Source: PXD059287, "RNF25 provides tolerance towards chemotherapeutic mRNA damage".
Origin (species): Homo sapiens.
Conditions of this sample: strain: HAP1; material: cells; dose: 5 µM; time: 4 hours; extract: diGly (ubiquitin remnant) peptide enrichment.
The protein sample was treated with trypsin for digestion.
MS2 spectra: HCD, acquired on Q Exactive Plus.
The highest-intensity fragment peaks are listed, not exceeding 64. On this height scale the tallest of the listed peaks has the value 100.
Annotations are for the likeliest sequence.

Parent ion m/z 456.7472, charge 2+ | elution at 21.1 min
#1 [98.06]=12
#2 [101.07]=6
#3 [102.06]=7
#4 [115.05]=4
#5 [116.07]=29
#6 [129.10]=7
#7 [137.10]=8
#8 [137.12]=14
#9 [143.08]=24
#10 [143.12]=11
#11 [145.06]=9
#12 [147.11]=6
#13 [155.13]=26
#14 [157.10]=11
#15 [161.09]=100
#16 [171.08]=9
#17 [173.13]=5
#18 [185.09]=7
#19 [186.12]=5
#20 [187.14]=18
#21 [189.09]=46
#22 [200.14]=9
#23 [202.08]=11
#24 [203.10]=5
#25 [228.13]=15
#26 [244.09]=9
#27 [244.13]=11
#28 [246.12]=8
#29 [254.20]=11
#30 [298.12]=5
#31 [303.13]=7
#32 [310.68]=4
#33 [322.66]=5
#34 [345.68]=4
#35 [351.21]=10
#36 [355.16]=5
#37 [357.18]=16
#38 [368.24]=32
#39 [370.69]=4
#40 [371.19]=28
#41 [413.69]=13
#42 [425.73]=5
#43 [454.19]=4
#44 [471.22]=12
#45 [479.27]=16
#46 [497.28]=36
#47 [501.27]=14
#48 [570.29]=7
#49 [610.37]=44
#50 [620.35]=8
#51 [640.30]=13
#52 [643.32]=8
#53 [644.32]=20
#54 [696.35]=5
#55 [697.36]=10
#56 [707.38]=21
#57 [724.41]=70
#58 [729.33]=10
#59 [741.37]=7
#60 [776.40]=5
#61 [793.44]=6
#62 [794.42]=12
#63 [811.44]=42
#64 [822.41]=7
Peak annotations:
mz,ion
155.13,y1 +K[Label:13C(6)15N(2)]
254.20,y2 +V
368.24,y3 +N
497.28,y4 +E
610.37,y5 +L
724.41,y6 +N
811.44,y7 +S
189.09,b2 +TS
303.13,b3 +N
137.12,y1-H2O
351.21,y3-NH3
479.27,y4-H2O
707.38,y6-NH3
793.44,y7-H2O
794.42,y7-NH3
171.08,b2-H2O
161.09,a2
200.14,int. NL-CO
202.08,int. SN
228.13,int. NL
244.09,int. EN
357.18,int. NLE
471.22,int. NLEN
102.06,imm(E)
Interpretation: TSNLENVK[Label:13C(6)15N(2)]
Confidence: 0.99
Modifications: a heavy SILAC label on K8
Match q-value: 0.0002
From protein: Histamine N-methyltransferase (HNMT, P50135)
Location: 105-112
Taxon: Homo sapiens
Observed mass: 911.480 Da
Residues whose order the peaks leave open: none